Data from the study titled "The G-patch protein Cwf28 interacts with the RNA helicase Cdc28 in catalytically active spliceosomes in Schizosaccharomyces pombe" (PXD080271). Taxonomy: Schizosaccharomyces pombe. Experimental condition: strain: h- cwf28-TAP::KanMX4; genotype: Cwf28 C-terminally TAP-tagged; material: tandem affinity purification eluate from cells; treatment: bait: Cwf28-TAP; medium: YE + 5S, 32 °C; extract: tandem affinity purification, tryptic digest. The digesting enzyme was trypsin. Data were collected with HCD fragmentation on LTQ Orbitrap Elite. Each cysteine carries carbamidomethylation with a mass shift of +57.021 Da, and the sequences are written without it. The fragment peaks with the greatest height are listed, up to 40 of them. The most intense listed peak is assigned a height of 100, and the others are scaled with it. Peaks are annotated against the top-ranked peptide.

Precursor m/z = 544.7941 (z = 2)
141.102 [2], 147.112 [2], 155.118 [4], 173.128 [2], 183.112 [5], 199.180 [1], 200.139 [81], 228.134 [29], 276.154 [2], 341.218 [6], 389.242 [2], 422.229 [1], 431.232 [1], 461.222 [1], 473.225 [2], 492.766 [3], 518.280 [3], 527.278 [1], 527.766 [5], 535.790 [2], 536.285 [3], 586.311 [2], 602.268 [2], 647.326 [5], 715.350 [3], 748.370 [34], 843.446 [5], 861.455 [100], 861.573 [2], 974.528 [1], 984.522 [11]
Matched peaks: 147.112 -> y1 +K, 276.154 -> y2 +E, 389.242 -> y3 +L, 518.280 -> y4 +E, 647.326 -> y5 +E, 748.370 -> y6 +T, 861.455 -> y7 +L, 431.232 -> y7^2+, 974.528 -> y8 +I, 228.134 -> b2 +NI, 341.218 -> b3 +L, 843.446 -> y7-H2O, 422.229 -> y7-H2O^2+, 200.139 -> a2, 535.790 -> precursor-H2O^2+, 536.285 -> precursor-NH3^2+, 473.225 -> internal LTEE
Assignment: NILTEELEK
Assignment confidence: confident
Mods: none
Elemental formula: C47H81N11O18
Calculated mass: 1087.5761 Da
Precursor mass error: -2.3 ppm
Explained intensity: 87%
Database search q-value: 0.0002
Protein: Peptidylprolyl isomerase cyp7 (cyp7, O42941)
Residues: 329-337
Species: Schizosaccharomyces pombe
Observed mass: 1087.574 Da
Stretches of unproven order: none